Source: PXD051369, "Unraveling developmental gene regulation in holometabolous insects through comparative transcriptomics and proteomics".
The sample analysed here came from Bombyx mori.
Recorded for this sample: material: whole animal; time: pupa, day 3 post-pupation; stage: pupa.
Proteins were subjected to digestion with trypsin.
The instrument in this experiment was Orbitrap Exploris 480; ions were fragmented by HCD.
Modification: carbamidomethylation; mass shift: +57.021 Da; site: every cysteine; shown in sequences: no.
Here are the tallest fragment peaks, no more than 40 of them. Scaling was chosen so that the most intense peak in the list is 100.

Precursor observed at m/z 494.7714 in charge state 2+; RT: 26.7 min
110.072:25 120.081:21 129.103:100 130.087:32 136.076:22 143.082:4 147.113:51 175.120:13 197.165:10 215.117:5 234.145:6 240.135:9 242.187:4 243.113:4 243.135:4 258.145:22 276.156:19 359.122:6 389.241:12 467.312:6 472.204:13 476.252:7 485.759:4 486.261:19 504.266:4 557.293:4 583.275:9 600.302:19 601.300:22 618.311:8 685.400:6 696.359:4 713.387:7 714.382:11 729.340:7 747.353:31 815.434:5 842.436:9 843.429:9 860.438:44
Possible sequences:
#1 KLENDIEK (high, 99%)
Chemical formula: C42H73N11O16; Calculated monoisotopic mass: 987.5237 Da; Explained intensity: 69%; Bond coverage: 7 of 7; Neutral mass: 987.528 Da; Order not shown by the fragments: none
Labelled peaks:
129.103	y1-H2O
130.087	y1-NH3
147.113	y1
242.187	b2
243.135	internal-LE
258.145	y2-H2O
276.156	y2
359.122	internal-END
389.241	y3
472.204	internal-LEND
485.759	precursor-H2O(2+)
486.261	precursor-NH3(2+)
504.266	y4
583.275	b5-NH3
600.302	b5
618.311	y5
696.359	b6-NH3
713.387	b6
729.340	y6-H2O
747.353	y6
842.436	b7
860.438	y7